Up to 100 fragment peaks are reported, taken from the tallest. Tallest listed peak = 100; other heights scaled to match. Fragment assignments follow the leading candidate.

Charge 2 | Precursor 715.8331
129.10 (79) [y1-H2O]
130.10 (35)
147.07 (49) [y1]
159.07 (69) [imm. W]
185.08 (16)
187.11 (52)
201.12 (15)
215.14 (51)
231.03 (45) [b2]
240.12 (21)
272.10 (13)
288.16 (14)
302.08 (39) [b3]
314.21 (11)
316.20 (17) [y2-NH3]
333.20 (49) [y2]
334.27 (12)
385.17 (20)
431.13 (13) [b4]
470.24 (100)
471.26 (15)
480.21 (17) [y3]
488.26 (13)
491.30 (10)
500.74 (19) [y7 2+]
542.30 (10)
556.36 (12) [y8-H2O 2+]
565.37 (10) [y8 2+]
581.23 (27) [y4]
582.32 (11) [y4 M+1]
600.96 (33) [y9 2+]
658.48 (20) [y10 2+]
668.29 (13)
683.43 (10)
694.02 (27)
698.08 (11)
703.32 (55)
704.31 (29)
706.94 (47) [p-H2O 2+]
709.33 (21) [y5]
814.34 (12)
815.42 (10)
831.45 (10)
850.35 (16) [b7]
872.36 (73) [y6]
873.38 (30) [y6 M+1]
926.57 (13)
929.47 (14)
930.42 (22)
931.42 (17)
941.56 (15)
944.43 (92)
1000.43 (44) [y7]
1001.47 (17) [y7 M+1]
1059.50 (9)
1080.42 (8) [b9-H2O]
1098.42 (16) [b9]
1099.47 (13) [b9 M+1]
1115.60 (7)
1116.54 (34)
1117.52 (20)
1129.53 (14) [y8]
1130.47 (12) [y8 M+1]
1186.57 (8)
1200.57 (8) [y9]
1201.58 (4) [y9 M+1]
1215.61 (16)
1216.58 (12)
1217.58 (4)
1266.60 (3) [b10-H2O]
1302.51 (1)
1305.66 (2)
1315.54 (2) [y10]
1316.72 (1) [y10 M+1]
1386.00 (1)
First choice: DDAEKYQTFWK
Match confidence: 0.99
Elemental formula: C66H91N15O21 | Calculated mass: 1429.6514 Da | Mass error: +0.2 ppm | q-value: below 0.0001 | Order taken from the database: none

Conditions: Protease for the digest: trypsin. The peptide ions were fragmented by HCD; the mass spectrometer was Orbitrap Fusion. MS2 resolution: low (0.5 m/z tolerance).